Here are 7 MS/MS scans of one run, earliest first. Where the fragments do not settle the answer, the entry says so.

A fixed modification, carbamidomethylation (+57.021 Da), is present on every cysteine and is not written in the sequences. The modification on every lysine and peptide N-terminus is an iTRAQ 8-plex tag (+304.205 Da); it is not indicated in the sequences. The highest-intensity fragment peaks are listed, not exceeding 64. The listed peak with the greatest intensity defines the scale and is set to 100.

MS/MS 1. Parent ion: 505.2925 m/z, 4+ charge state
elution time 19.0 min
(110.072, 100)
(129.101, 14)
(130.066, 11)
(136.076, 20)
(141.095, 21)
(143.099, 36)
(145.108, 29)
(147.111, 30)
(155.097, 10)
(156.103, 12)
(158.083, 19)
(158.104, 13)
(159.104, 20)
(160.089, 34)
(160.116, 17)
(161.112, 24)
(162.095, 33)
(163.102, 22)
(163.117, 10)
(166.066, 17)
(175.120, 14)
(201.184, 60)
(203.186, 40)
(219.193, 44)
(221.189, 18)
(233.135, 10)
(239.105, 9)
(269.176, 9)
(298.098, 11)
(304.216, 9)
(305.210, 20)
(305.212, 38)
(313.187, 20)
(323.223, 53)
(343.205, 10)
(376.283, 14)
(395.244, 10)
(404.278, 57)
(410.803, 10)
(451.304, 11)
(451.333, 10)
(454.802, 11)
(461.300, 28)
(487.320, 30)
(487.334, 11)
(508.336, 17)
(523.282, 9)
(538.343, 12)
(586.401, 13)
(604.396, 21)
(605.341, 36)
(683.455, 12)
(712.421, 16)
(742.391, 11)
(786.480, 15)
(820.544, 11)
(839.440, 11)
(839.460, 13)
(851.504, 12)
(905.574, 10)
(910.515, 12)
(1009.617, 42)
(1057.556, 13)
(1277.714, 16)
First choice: none found
Measured neutral mass: 2017.141 Da

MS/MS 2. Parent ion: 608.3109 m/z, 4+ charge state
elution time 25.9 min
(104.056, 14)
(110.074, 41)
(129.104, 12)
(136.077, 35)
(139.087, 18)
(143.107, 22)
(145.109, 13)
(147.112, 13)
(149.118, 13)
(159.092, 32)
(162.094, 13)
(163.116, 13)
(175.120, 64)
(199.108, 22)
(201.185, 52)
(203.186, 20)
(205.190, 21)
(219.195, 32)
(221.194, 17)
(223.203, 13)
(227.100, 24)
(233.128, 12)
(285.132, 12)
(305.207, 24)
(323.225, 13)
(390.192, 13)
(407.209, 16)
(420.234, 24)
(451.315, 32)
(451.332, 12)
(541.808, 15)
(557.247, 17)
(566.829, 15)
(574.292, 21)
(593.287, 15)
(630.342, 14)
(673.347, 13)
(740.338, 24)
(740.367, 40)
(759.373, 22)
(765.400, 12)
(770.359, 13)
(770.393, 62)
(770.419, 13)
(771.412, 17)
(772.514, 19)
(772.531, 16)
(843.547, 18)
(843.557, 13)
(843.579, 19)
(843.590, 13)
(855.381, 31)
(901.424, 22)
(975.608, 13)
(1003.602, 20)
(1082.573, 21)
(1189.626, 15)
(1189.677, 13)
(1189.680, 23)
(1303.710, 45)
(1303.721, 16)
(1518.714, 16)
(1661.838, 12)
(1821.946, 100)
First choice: RVVIACEGNPEMPVHFDR
Chance of being right: 0.99
Monoisotopic mass: 2429.2251 Da
Explained intensity: 26%
Protein: Ribonuclease 4 (RNASE4, A0ABI7XWQ2)
Measured neutral mass: 2429.214 Da
Order not fixed by the main ion series: R1-I4, P10-E11, V14-D17
Peak identities:
(104.056, 14) <?>
(110.074, 41) <imm(H)>
(129.104, 12) <?>
(136.077, 35) <?>
(139.087, 18) <?>
(143.107, 22) <?>
(145.109, 13) <?>
(147.112, 13) <?>
(149.118, 13) <?>
(159.092, 32) <?>
(162.094, 13) <?>
(163.116, 13) <?>
(175.120, 64) <y1>
(199.108, 22) <?>
(201.185, 52) <?>
(203.186, 20) <?>
(205.190, 21) <?>
(219.195, 32) <?>
(221.194, 17) <?>
(223.203, 13) <?>
(227.100, 24) <?>
(233.128, 12) <?>
(285.132, 12) <?>
(305.207, 24) <?>
(323.225, 13) <?>
(390.192, 13) <?>
(407.209, 16) <?>
(420.234, 24) <?>
(451.315, 32) <?>
(451.332, 12) <?>
(541.808, 15) <?>
(557.247, 17) <y4-NH3>
(566.829, 15) <b7 2+>
(574.292, 21) <?>
(593.287, 15) <?>
(630.342, 14) <?>
(673.347, 13) <y5>
(740.338, 24) <?>
(740.367, 40) <?>
(759.373, 22) <?>
(765.400, 12) <b11 2+>
(770.359, 13) <?>
(770.393, 62) <y6>
(770.419, 13) <?>
(771.412, 17) <?>
(772.514, 19) <?>
(772.531, 16) <b4>
(843.547, 18) <?>
(843.557, 13) <?>
(843.579, 19) <b5>
(843.590, 13) <?>
(855.381, 31) <?>
(901.424, 22) <y7>
(975.608, 13) <a6>
(1003.602, 20) <b6>
(1082.573, 21) <?>
(1189.626, 15) <?>
(1189.677, 13) <b8>
(1189.680, 23) <?>
(1303.710, 45) <b9>
(1303.721, 16) <?>
(1518.714, 16) <?>
(1661.838, 12) <?>
(1821.946, 100) <?>

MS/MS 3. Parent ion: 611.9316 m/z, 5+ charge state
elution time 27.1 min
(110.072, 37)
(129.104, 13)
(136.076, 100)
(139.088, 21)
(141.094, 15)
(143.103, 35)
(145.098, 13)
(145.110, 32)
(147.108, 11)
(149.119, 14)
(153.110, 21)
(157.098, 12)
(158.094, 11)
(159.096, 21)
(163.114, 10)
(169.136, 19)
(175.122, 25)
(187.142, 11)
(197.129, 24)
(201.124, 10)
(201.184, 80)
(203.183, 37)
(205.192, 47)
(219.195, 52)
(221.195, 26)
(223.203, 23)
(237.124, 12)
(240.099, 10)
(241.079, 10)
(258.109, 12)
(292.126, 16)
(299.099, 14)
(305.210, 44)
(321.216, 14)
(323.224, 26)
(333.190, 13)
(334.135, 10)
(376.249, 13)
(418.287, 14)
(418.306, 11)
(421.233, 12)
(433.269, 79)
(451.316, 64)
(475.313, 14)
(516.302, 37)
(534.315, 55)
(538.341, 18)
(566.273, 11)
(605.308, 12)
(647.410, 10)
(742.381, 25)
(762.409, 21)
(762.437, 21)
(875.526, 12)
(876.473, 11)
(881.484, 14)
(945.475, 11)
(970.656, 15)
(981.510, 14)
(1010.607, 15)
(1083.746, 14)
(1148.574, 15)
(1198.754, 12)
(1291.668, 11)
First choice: QTIDNSQGAYQEAFDISKK
Chance of being right: 0.99
Monoisotopic mass: 3054.6390 Da
Explained intensity: 34%
Protein: 14-3-3 protein theta (YWHAB, A0ABI7VTP6)
Measured neutral mass: 3054.622 Da
Order not fixed by the main ion series: S6-G8, A9-F14, S17-K18
Peak identities:
(110.072, 37) <?>
(129.104, 13) <?>
(136.076, 100) <imm(Y)>
(139.088, 21) <?>
(141.094, 15) <?>
(143.103, 35) <?>
(145.098, 13) <?>
(145.110, 32) <?>
(147.108, 11) <?>
(149.119, 14) <?>
(153.110, 21) <?>
(157.098, 12) <?>
(158.094, 11) <?>
(159.096, 21) <?>
(163.114, 10) <?>
(169.136, 19) <?>
(175.122, 25) <?>
(187.142, 11) <?>
(197.129, 24) <?>
(201.124, 10) <?>
(201.184, 80) <?>
(203.183, 37) <?>
(205.192, 47) <?>
(219.195, 52) <?>
(221.195, 26) <?>
(223.203, 23) <?>
(237.124, 12) <?>
(240.099, 10) <?>
(241.079, 10) <?>
(258.109, 12) <?>
(292.126, 16) <GAY internal>
(299.099, 14) <?>
(305.210, 44) <whole tag>
(321.216, 14) <?>
(323.224, 26) <?>
(333.190, 13) <?>
(334.135, 10) <?>
(376.249, 13) <?>
(418.287, 14) <?>
(418.306, 11) <?>
(421.233, 12) <?>
(433.269, 79) <b1>
(451.316, 64) <y1>
(475.313, 14) <?>
(516.302, 37) <b2-H2O>
(534.315, 55) <b2>
(538.341, 18) <?>
(566.273, 11) <?>
(605.308, 12) <?>
(647.410, 10) <b3>
(742.381, 25) <?>
(762.409, 21) <?>
(762.437, 21) <b4>
(875.526, 12) <?>
(876.473, 11) <b5>
(881.484, 14) <?>
(945.475, 11) <?>
(970.656, 15) <y3>
(981.510, 14) <?>
(1010.607, 15) <?>
(1083.746, 14) <y4>
(1148.574, 15) <b8>
(1198.754, 12) <y5>
(1291.668, 11) <?>

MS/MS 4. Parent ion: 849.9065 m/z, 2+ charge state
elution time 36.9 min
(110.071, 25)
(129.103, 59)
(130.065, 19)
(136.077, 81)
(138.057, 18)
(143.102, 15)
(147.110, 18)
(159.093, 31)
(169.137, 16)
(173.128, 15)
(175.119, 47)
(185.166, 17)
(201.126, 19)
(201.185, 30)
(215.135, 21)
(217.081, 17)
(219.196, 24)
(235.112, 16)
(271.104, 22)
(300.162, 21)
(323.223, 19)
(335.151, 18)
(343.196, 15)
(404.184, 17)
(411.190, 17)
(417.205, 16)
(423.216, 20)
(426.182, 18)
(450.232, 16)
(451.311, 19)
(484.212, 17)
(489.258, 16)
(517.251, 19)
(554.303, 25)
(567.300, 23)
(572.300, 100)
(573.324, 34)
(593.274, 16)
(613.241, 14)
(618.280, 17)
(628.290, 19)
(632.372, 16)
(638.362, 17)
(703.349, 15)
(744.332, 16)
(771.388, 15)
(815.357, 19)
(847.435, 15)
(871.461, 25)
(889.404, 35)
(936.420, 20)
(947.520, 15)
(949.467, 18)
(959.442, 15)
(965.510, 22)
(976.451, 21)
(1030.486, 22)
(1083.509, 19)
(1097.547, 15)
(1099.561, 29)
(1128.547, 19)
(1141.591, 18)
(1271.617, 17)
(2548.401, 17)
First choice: unknown
Measured neutral mass: 1697.798 Da

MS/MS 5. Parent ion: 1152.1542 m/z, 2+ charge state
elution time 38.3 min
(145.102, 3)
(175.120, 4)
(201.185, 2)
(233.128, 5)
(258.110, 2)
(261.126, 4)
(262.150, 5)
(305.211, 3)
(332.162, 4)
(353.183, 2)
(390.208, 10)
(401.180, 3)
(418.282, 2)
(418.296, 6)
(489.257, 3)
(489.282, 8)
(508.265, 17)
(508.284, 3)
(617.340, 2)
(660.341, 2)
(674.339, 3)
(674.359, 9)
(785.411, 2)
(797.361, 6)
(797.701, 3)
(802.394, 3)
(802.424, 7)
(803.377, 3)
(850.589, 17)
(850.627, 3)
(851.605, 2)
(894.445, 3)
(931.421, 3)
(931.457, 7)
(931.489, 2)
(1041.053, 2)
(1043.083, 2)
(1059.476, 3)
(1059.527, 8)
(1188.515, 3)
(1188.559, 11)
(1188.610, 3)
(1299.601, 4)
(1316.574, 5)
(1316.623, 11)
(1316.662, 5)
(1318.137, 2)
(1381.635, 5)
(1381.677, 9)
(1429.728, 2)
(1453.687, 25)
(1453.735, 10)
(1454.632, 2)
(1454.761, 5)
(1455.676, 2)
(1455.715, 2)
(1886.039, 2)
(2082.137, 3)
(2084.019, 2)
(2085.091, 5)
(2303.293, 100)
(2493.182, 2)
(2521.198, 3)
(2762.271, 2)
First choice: LKPGYLEATVDWFR
Chance of being right: 0.90
Monoisotopic mass: 2302.2935 Da
Explained intensity: 44%
Protein: inorganic diphosphatase (PPA1, A0ABI7YW96)
Measured neutral mass: 2302.294 Da
Order not fixed by the main ion series: P3-E7, A8-D11, W12-F13
Peak identities:
(145.102, 3) <?>
(175.120, 4) <y1>
(201.185, 2) <?>
(233.128, 5) <?>
(258.110, 2) <?>
(261.126, 4) <?>
(262.150, 5) <?>
(305.211, 3) <whole tag>
(332.162, 4) <?>
(353.183, 2) <?>
(390.208, 10) <?>
(401.180, 3) <?>
(418.282, 2) <?>
(418.296, 6) <b1>
(489.257, 3) <?>
(489.282, 8) <?>
(508.265, 17) <y3>
(508.284, 3) <?>
(617.340, 2) <?>
(660.341, 2) <?>
(674.339, 3) <?>
(674.359, 9) <?>
(785.411, 2) <?>
(797.361, 6) <?>
(797.701, 3) <?>
(802.394, 3) <?>
(802.424, 7) <?>
(803.377, 3) <?>
(850.589, 17) <b2>
(850.627, 3) <?>
(851.605, 2) <?>
(894.445, 3) <y7>
(931.421, 3) <?>
(931.457, 7) <?>
(931.489, 2) <?>
(1041.053, 2) <?>
(1043.083, 2) <?>
(1059.476, 3) <?>
(1059.527, 8) <?>
(1188.515, 3) <?>
(1188.559, 11) <?>
(1188.610, 3) <?>
(1299.601, 4) <?>
(1316.574, 5) <?>
(1316.623, 11) <?>
(1316.662, 5) <?>
(1318.137, 2) <?>
(1381.635, 5) <?>
(1381.677, 9) <?>
(1429.728, 2) <?>
(1453.687, 25) <y12>
(1453.735, 10) <?>
(1454.632, 2) <?>
(1454.761, 5) <?>
(1455.676, 2) <?>
(1455.715, 2) <?>
(1886.039, 2) <y13>
(2082.137, 3) <?>
(2084.019, 2) <?>
(2085.091, 5) <?>
(2303.293, 100) <precursor>
(2493.182, 2) <?>
(2521.198, 3) <?>
(2762.271, 2) <?>

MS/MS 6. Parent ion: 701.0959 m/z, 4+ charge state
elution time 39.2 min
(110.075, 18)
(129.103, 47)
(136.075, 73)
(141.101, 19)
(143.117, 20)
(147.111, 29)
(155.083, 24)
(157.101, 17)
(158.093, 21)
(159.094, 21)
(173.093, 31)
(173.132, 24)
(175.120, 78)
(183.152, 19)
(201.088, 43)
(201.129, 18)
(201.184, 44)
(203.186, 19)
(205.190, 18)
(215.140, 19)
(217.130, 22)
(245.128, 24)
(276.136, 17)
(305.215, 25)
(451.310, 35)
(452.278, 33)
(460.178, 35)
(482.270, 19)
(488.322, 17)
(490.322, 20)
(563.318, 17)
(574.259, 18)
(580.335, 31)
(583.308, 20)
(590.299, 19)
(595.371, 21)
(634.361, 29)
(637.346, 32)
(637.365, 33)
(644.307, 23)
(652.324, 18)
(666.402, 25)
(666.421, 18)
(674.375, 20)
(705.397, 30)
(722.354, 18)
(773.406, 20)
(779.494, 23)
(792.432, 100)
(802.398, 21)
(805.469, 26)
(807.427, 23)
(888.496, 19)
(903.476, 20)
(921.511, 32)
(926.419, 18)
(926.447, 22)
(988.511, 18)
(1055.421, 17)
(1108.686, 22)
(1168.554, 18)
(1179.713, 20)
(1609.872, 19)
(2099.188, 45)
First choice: FQGPAGSFFGYAVLEHFHDNTR
Chance of being right: 0.90
Monoisotopic mass: 2800.3665 Da
Explained intensity: 21%
Protein: Integrin subunit alpha 9 (ITGA9, A0ABI7WT16)
Measured neutral mass: 2800.354 Da
Order not fixed by the main ion series: P4-V13, L14-E15, H16-T21
Peak identities:
(110.075, 18) <?>
(129.103, 47) <?>
(136.075, 73) <imm(Y)>
(141.101, 19) <?>
(143.117, 20) <?>
(147.111, 29) <?>
(155.083, 24) <?>
(157.101, 17) <?>
(158.093, 21) <y1-NH3>
(159.094, 21) <?>
(173.093, 31) <?>
(173.132, 24) <?>
(175.120, 78) <y1>
(183.152, 19) <?>
(201.088, 43) <?>
(201.129, 18) <?>
(201.184, 44) <?>
(203.186, 19) <?>
(205.190, 18) <?>
(215.140, 19) <?>
(217.130, 22) <?>
(245.128, 24) <?>
(276.136, 17) <?>
(305.215, 25) <whole tag>
(451.310, 35) <?>
(452.278, 33) <b1>
(460.178, 35) <?>
(482.270, 19) <?>
(488.322, 17) <?>
(490.322, 20) <?>
(563.318, 17) <b2-NH3>
(574.259, 18) <?>
(580.335, 31) <b2>
(583.308, 20) <?>
(590.299, 19) <?>
(595.371, 21) <?>
(634.361, 29) <?>
(637.346, 32) <?>
(637.365, 33) <b3>
(644.307, 23) <?>
(652.324, 18) <?>
(666.402, 25) <?>
(666.421, 18) <?>
(674.375, 20) <?>
(705.397, 30) <?>
(722.354, 18) <y19 3+>
(773.406, 20) <?>
(779.494, 23) <?>
(792.432, 100) <?>
(802.398, 21) <?>
(805.469, 26) <?>
(807.427, 23) <?>
(888.496, 19) <?>
(903.476, 20) <?>
(921.511, 32) <?>
(926.419, 18) <y7>
(926.447, 22) <?>
(988.511, 18) <?>
(1055.421, 17) <?>
(1108.686, 22) <?>
(1168.554, 18) <y9>
(1179.713, 20) <?>
(1609.872, 19) <?>
(2099.188, 45) <?>

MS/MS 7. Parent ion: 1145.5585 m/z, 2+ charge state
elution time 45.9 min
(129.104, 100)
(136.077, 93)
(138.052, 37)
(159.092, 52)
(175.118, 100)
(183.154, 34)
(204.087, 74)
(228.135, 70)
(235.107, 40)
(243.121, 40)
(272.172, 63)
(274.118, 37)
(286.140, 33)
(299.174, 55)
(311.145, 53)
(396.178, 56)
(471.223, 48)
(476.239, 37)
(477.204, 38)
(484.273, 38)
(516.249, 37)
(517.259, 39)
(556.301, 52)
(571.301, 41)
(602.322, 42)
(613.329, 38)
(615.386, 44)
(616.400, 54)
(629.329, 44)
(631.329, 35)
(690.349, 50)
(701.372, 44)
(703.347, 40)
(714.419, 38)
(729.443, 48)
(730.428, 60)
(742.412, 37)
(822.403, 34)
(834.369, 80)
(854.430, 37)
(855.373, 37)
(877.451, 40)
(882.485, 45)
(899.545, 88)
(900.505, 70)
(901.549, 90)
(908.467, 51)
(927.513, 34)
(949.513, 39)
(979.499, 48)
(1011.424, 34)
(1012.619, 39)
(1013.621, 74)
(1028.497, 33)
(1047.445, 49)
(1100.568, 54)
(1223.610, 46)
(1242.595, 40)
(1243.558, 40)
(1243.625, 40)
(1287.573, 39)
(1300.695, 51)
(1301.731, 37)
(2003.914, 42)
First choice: none found
Measured neutral mass: 2289.102 Da

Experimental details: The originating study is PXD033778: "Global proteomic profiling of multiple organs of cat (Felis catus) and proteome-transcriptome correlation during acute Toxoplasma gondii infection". The sample material stems from Felis catus. Sample conditions: time: 7 days post-infection. Protease used: trypsin. Analysis was carried out on TripleTOF 5600.